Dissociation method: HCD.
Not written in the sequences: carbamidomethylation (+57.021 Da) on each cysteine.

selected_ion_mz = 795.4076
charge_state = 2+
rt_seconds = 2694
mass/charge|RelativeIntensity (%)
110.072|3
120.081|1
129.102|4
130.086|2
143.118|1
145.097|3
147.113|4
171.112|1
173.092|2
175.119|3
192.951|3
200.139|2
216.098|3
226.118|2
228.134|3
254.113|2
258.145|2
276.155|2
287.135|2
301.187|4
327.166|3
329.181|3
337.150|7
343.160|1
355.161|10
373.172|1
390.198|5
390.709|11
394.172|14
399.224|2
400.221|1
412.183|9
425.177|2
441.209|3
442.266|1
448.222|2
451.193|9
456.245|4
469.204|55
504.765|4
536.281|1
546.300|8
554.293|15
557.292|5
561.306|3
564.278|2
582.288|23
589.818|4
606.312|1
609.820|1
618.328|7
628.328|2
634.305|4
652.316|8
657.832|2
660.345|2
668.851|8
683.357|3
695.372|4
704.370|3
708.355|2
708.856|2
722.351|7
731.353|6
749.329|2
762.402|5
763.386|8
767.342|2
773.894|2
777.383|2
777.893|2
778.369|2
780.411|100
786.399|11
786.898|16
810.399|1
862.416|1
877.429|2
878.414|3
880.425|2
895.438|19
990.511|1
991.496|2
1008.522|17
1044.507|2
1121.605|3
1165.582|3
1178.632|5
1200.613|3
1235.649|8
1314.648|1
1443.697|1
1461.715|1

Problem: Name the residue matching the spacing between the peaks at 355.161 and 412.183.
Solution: Delta = 57.022; match: glycine (G) (residue mass 57.021).

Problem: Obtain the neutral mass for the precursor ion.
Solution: The m/z less the proton mass (1.00728), all multiplied by 2, is 1588.801 Da.

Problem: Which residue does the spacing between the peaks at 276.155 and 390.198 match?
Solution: Here the gap is 114.043, a match for asparagine (N) with its residue mass of 114.043.

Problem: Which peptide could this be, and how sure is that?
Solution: [Gln->pyro-Glu]-QAATGGIIDPHRNEK - 0.99

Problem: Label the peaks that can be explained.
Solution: {"780.411": "y6", "469.204": "b6", "582.288": "b7", "895.438": "y7", "1008.522": "y8", "786.898": "precursor-NH3^2+", "554.293": "a7", "394.172": "b5-H2O", "786.399": "precursor-H2O^2+", "355.161": "b4", "451.193": "b6-H2O", "412.183": "b5", "763.386": "y6-NH3", "1235.649": "y11", "546.300": "y4", "668.851": "y12^2+", "722.351": "b14^2+", "337.150": "b4-H2O", "618.328": "y11^2+", "390.198": "y3", "1178.632": "y10", "762.402": "y6-H2O", "695.372": "b8", "147.113": "y1", "504.765": "y8^2+", "634.305": "int(PHRNE)", "129.102": "y1-H2O", "589.818": "y10^2+", "110.072": "immonium H", "878.414": "y7-NH3", "145.097": "int(AT-CO)", "228.134": "int(GGI)", "441.209": "a6", "683.357": "y5", "216.098": "int(TGG)", "704.370": "y13^2+", "329.181": "int(TGGI)", "327.166": "a4", "1200.613": "b12", "1121.605": "y9", "561.306": "y9^2+", "657.832": "b13^2+", "1044.507": "b11", "399.224": "int(GIID)", "226.118": "a3", "254.113": "b3", "130.086": "y1-NH3", "991.496": "y8-NH3", "173.092": "int(AT)", "877.429": "y7-H2O", "660.345": "y12-NH3^2+", "287.135": "int(ATGG)", "448.222": "y7^2+", "258.145": "y2-H2O", "276.155": "y2", "564.278": "b7-H2O", "171.112": "int(GI)", "609.820": "y11-NH3^2+", "143.118": "int(GI-CO)", "990.511": "y8-H2O", "1314.648": "b13", "1443.697": "b14", "373.172": "y3-NH3", "810.399": "b9"}

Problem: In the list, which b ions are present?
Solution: b3, b4, b5, b6, b7, b8, b9, b11, b12, b13 and b14.

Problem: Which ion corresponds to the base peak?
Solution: m/z 780.411 = y6; the last 6 residues (PHRNEK), charge 1+.

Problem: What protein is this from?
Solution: Desmoplakin (DSP, P15924), residues 2052 to 2066.